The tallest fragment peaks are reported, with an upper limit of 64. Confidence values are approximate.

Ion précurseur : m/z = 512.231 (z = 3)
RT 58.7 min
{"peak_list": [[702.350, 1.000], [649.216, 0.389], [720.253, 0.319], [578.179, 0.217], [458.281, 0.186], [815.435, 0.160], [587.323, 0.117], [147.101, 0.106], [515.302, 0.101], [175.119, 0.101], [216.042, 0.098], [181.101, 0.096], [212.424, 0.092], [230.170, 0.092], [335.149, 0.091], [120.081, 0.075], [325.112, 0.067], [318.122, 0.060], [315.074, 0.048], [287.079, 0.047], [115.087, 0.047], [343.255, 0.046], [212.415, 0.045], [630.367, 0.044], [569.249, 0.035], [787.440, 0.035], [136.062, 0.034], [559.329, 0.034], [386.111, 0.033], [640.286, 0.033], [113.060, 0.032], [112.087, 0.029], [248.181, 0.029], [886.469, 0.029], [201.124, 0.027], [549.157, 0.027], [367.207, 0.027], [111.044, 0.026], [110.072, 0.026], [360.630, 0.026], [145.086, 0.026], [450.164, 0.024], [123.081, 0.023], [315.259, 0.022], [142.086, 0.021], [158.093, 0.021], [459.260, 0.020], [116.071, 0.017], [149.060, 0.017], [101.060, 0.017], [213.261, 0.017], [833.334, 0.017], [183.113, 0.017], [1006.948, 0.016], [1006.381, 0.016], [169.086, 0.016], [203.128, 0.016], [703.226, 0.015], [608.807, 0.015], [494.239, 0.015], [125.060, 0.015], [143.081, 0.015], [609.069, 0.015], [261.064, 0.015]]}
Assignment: (+229.16)-LDEDLAAY(+79.97)C(+57.02)R
Match probability: 99%
PTMs: a TMT 6/10/11-plex tag on the N-terminus, phosphorylation on Y8 and carbamidomethylation on C9
Calculated mass: 1533.6738 Da
Explained intensity: 74%
Backbone bonds with an ion: 9 of 9
Source protein: 2',3'-cyclic-nucleotide 3'-phosphodiesterase (CNP, P09543)
Protein's organism: Homo sapiens
Precursor neutral mass: 1533.671 Da
Order taken from the database: none
What each peak is: 112.087 = imm(R-NH3) | 115.087 = internal AA-CO | 143.081 = internal AA | 158.093 = y1-NH3 | 175.119 = y1 | 216.042 = imm(Y(ph)) | 230.170 = cleaved tag | 287.079 = internal AY(+79.97)-CO | 315.074 = internal AY(+79.97) | 315.259 = a1 | 318.122 = y2-NH3 | 325.112 = y4++ | 335.149 = y2 | 343.255 = b1 | 360.630 = y5++ | 386.111 = internal AAY(+79.97) | 458.281 = b2 | 559.329 = a3 | 578.179 = y3 | 587.323 = b3 | 649.216 = y4 | 702.350 = b4 | 703.226 = y5-NH3 | 720.253 = y5 | 787.440 = a5 | 815.435 = b5 | 833.334 = y6 | 886.469 = b6

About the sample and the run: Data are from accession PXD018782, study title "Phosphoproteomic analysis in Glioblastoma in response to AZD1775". Taxon: Homo sapiens. Recorded for this sample: strain: patient-derived xenograft line GBM84; material: glioblastoma xenograft tumour tissue; health: glioblastoma; method: TMT6plex labelling. Cleavage enzyme: trypsin. Fragmentation mode: HCD.